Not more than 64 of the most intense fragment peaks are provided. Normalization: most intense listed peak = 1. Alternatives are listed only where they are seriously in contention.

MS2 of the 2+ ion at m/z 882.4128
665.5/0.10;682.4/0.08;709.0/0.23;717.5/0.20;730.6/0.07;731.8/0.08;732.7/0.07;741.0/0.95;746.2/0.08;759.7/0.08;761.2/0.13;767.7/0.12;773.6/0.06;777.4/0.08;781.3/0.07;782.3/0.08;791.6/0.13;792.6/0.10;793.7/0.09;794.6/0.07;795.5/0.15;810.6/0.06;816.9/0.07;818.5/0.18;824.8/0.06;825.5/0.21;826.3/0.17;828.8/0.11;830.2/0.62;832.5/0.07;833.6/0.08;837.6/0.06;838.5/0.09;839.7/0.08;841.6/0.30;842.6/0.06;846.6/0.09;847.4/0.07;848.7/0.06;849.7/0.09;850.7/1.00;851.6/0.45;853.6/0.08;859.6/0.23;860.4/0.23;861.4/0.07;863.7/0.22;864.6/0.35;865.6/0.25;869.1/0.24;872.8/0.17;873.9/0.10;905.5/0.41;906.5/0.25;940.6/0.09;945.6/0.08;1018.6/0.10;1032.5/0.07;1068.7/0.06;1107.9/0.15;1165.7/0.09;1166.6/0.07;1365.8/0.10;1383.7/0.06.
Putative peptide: GGHM(+15.99)SLM(+15.99)LPGYNQAAGK (probable, 90%)
Chemical formula: C74H118N22O24S2; Calculated monoisotopic mass: 1762.8131 Da; Mass error: -1.1 ppm; Matched intensity: 15%; Bond coverage: 5 of 16; Protein match: WD repeat-containing protein 7 (Wdr7, Q920I9); Location: 841-857
Marked peaks:
665.5/0.10 <?>;682.4/0.08 <?>;709.0/0.23 <?>;717.5/0.20 <?>;730.6/0.07 <?>;731.8/0.08 <?>;732.7/0.07 <?>;741.0/0.95 <?>;746.2/0.08 <b7>;759.7/0.08 <?>;761.2/0.13 <?>;767.7/0.12 <?>;773.6/0.06 <?>;777.4/0.08 <?>;781.3/0.07 <?>;782.3/0.08 <?>;791.6/0.13 <?>;792.6/0.10 <?>;793.7/0.09 <?>;794.6/0.07 <?>;795.5/0.15 <?>;810.6/0.06 <?>;816.9/0.07 <?>;818.5/0.18 <?>;824.8/0.06 <?>;825.5/0.21 <y15^2>;826.3/0.17 <?>;828.8/0.11 <?>;830.2/0.62 <?>;832.5/0.07 <?>;833.6/0.08 <?>;837.6/0.06 <?>;838.5/0.09 <?>;839.7/0.08 <?>;841.6/0.30 <?>;842.6/0.06 <?>;846.6/0.09 <?>;847.4/0.07 <?>;848.7/0.06 <?>;849.7/0.09 <?>;850.7/1.00 <?>;851.6/0.45 <?>;853.6/0.08 <?>;859.6/0.23 <b8>;860.4/0.23 <?>;861.4/0.07 <?>;863.7/0.22 <?>;864.6/0.35 <?>;865.6/0.25 <?>;869.1/0.24 <?>;872.8/0.17 <?>;873.9/0.10 <?>;905.5/0.41 <y9>;906.5/0.25 <y9+i>;940.6/0.09 <?>;945.6/0.08 <?>;1018.6/0.10 <y10>;1032.5/0.07 <?>;1068.7/0.06 <?>;1107.9/0.15 <?>;1165.7/0.09 <y11>;1166.6/0.07 <y11+i>;1365.8/0.10 <y13>;1383.7/0.06 <?>.

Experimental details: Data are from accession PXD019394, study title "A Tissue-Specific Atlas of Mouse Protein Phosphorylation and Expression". The sample originates from Mus musculus. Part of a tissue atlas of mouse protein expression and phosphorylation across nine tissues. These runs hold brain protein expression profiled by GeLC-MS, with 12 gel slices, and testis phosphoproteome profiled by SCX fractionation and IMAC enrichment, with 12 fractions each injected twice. Conditions of this sample: run type: fraction series; material: brain; extract: whole proteome, in-gel tryptic digest; fraction: 3. Peptides were produced with trypsin as the protease. Instrument = LTQ Orbitrap; fragmentation = CID. Expect fragment mass errors of up to 0.5 m/z.